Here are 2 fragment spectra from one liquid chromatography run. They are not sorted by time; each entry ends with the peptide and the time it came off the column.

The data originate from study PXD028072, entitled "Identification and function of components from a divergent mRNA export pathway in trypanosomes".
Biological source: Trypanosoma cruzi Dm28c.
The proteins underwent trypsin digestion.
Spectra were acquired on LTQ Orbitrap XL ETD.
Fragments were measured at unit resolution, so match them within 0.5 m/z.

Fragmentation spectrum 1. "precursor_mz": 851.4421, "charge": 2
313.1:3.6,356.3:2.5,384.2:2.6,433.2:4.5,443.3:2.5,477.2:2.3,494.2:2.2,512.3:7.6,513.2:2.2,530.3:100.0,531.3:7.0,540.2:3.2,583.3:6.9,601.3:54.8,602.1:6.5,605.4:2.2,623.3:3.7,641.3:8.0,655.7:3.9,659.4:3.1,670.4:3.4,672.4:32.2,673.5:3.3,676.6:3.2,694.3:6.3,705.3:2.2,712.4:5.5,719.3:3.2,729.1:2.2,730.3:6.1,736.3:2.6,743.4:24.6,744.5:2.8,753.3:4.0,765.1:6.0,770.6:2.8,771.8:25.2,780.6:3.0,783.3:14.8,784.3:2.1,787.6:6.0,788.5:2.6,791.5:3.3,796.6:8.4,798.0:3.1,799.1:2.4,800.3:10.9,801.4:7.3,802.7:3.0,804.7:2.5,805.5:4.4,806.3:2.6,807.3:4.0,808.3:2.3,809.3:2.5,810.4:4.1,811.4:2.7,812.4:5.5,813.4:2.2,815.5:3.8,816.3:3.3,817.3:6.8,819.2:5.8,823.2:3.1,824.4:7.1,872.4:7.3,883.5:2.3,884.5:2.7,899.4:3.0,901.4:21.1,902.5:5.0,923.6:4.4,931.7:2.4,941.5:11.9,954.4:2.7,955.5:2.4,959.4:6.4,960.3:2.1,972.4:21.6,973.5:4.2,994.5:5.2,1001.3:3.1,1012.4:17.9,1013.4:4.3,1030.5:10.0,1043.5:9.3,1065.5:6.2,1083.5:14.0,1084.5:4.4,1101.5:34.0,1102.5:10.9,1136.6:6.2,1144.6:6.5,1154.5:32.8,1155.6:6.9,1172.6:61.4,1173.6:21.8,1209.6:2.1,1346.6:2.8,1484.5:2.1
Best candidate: AAAAATTTAAASAAAPTNAK
Chance of being right: 99%
Peak annotations:
356.3  b5
433.2  y4
512.3  y5-H2O
530.3  y5
531.3  y5+i
540.2  b7-H2O
583.3  y6-H2O
601.3  y6
602.1  y6+i
641.3  b8-H2O
659.4  b8
672.4  y7
673.5  y7+i
712.4  b9-H2O
730.3  b9
743.4  y8
744.5  y8+i
771.8  y18-H2O²⁺ or y18-NH3²⁺
783.3  b10-H2O
784.3  b10-H2O+i
812.4  y9-H2O
872.4  b11
884.5  y10-NH3
901.4  y10
902.5  y10+i
941.5  b12-H2O
954.4  y11-H2O
959.4  b12
960.3  b12+i
972.4  y11
973.5  y11+i
1012.4  b13-H2O
1013.4  b13-H2O+i
1030.5  b13
1043.5  y12
1083.5  b14-H2O
1084.5  b14-H2O+i
1101.5  b14
1102.5  b14+i
1154.5  b15-H2O
1155.6  b15-H2O+i
1172.6  b15
1173.6  b15+i
1346.6  y15
Elution time: 32.2 minutes

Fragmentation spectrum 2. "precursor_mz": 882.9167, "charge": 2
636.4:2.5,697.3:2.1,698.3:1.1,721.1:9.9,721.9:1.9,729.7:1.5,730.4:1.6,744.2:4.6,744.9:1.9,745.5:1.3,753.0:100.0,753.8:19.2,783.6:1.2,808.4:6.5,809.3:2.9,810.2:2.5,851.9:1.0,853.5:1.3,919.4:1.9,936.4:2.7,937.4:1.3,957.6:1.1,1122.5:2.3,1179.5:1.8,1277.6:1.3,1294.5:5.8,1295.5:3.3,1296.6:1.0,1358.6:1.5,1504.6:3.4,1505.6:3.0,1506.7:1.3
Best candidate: FIPIS[Formyl]GWQGDNM[Oxidation]IDK
Chance of being right: 90%
Peak annotations:
636.4  y5
753.0  y13²⁺
808.4  y7
936.4  y8
937.4  y8+i
1122.5  y9
1294.5  y11
1295.5  y11+i
1504.6  y13
1505.6  y13+i
Elution time: 57.5 minutes